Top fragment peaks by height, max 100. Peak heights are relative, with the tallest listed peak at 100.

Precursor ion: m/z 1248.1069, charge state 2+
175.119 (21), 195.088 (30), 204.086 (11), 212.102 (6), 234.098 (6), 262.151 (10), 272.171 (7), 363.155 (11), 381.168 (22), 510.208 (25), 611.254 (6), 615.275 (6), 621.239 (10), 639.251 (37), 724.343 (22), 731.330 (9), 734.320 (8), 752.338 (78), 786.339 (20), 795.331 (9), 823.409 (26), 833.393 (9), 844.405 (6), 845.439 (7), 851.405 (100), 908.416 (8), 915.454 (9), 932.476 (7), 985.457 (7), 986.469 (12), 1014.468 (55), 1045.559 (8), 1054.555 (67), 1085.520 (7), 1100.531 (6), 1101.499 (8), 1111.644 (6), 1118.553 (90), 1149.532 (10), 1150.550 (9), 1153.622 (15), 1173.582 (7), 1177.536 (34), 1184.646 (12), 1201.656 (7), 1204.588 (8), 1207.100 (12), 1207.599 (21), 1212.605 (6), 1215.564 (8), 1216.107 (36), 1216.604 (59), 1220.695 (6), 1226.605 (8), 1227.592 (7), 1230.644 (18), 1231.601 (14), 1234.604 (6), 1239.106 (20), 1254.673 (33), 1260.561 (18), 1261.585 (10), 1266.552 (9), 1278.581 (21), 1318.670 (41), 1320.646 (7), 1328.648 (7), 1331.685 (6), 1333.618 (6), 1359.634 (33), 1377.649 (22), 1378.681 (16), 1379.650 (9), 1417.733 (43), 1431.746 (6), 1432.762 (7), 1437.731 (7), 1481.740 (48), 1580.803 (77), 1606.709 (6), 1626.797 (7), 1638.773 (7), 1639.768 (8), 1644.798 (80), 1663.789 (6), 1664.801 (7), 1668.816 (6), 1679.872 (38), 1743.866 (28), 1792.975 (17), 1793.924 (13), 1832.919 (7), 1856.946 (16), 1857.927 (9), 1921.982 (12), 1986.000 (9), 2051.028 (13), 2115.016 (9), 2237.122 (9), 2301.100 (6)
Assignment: HGWEELVYYTVPLIQEM[Oxidation]ESR
Confidence: 99%
PTMs: oxidation on M17 | Molecular formula: C113H167N27O35S | Theoretical neutral mass: 2494.1839 Da | Mass error: +6.2 ppm | Share of listed intensity explained: 75% | Bonds covered: 14 of 19 | Protein match: Protein NipSnap homolog 2 (NIPSNAP2, O75323) | Location: 256-275 | Observed mass: 2494.199 Da
Fragment matches: [(851.405, "b7"), (1118.553, "y9"), (1644.798, "y13"), (752.338, "b6"), (1580.803, "y13-CH4SO"), (1054.555, "y9-CH4SO"), (1216.604, "precursor-CH4SO^2+ isotope"), (1014.468, "b8"), (1481.740, "y12"), (1417.733, "y12-CH4SO"), (1318.670, "y11"), (1679.872, "y14-CH4SO"), (639.251, "b5"), (1216.107, "precursor-CH4SO^2+"), (1177.536, "b9"), (1254.673, "y11-CH4SO"), (1359.634, "b11-H2O"), (195.088, "b2"), (1743.866, "y14"), (823.409, "a7"), (510.208, "b4"), (1377.649, "b11"), (724.343, "a6"), (381.168, "b3"), (175.119, "y1"), (1278.581, "b10"), (1239.106, "precursor-H2O^2+"), (1260.561, "b10-H2O"), (1856.946, "y15"), (1153.622, "y10-CH4SO"), (2051.028, "y17-CH4SO"), (1921.982, "y16-CH4SO"), (986.469, "a8"), (363.155, "b3-H2O"), (621.239, "b5-H2O"), (262.151, "y2"), (1149.532, "a9"), (2237.122, "y18-CH4SO"), (795.331, "y6"), (731.330, "y6-CH4SO"), (833.393, "b7-H2O"), (1986.000, "y16"), (908.416, "y7"), (734.320, "b6-H2O"), (1626.797, "y13-H2O"), (2301.100, "y18"), (611.254, "a5")]

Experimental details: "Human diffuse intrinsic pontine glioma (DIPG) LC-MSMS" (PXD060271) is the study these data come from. Taxon: Homo sapiens. The sample: material: cells; extract: anti-Flag immunoprecipitation. Digestion of the proteins employed trypsin. The fragmentation method was HCD, and the measurements were made on Q Exactive HF.